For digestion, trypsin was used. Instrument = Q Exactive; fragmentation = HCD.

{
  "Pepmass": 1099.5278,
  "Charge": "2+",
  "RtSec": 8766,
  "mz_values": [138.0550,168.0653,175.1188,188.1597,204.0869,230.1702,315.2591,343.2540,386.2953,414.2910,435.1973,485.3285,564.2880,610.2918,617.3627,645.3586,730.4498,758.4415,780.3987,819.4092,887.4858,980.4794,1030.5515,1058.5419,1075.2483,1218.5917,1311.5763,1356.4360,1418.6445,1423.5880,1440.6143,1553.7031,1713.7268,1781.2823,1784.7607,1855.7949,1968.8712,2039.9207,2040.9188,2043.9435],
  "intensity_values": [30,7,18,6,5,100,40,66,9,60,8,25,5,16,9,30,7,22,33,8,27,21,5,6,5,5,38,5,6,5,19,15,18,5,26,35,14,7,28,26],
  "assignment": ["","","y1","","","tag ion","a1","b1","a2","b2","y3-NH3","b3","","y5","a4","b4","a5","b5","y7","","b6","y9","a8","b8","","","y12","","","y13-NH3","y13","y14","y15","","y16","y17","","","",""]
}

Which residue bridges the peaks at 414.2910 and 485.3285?
Measured gap 71.0375 versus residue mass 71.0371: a match to alanine (A).

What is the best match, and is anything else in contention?
[+229.1629]-LAAC[+57.0215]LEGNC[+57.0215]AEGLGTNYR (99%)